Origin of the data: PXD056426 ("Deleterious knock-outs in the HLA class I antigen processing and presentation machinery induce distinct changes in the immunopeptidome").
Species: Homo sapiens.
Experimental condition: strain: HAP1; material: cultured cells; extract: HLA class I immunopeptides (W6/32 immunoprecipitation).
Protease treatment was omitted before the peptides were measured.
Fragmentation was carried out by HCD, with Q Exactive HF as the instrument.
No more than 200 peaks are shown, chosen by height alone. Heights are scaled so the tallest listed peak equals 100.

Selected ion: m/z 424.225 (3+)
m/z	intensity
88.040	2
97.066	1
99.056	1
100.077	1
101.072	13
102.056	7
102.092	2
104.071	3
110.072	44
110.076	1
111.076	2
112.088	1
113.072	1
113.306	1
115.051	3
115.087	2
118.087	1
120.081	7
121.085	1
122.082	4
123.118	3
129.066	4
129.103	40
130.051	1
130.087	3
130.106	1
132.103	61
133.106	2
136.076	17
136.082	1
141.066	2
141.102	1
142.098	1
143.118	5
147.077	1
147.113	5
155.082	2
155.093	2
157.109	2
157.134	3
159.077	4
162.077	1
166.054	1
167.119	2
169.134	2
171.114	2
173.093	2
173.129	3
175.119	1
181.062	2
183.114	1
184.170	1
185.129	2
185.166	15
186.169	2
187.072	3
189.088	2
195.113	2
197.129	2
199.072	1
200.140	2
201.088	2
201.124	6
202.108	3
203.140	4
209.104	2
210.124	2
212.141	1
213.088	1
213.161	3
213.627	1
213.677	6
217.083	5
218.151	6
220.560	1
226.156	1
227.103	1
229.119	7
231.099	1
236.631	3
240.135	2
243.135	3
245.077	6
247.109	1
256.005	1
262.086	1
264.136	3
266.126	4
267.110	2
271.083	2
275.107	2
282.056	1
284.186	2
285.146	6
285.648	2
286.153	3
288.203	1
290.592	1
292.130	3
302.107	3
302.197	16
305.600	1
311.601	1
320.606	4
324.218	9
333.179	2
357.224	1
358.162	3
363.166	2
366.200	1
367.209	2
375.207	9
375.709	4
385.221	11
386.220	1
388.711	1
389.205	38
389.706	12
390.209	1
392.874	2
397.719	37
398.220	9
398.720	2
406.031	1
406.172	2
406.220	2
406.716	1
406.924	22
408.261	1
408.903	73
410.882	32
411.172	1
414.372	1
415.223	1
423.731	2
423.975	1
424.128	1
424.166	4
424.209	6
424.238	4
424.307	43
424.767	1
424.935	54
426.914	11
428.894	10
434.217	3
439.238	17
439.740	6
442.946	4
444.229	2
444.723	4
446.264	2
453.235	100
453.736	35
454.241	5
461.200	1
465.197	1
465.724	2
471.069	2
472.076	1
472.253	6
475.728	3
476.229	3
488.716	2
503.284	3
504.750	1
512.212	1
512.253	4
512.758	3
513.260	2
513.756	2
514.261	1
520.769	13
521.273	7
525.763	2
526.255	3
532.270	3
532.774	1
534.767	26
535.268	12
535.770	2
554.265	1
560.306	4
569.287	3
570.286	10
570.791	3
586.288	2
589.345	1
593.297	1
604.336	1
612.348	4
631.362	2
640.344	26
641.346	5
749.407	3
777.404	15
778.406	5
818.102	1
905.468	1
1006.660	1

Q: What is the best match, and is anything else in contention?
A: REVSPAHQYAL (prob. 99%)

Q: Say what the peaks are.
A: 453.24 b8^2; 132.10 y1; 110.07 imm H; 389.21 b7^2; 453.74 b8^2+i; 534.77 b9^2; 640.34 b6; 136.08 imm Y; 777.40 b7; 101.07 imm Q; 535.27 b9^2+i; 389.71 b7^2+i; 385.22 b3; 570.29 b10^2; 229.12 internal-EV; 102.06 imm E; 472.25 b4; 201.12 internal-EV-CO; 641.35 b6+i; 778.41 b7+i; 454.24 b8^2+2i; 266.13 internal-HQ; 444.72 b8-NH3^2; 612.35 a6; 203.14 y2; 286.15 b2; 434.22 internal-PAHQ; 526.26 b9-NH3^2; 292.13 internal-QY; 264.14 internal-QY-CO; 570.79 b10^2+i; 236.63 b4^2; 749.41 a7; 525.76 b9-H2O^2; 133.11 y1+i; 444.23 b8-H2O^2; 111.08 imm H+i; 209.10 internal-AH; 367.21 b3-H2O; 535.77 b9^2+2i; 185.13 y2-H2O; 363.17 internal-QYA; 390.21 b7^2+2i; 905.47 b8; 386.22 b3+i; 112.09 imm R-NH3; 366.20 y3; 357.22 a3

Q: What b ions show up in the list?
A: b2, b3, b4, b6, b7, b8, b9 and b10.

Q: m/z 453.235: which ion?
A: The peak at m/z 453.235 belongs to b8^2, i.e. the first 8 residues (REVSPAHQ), charge 2+.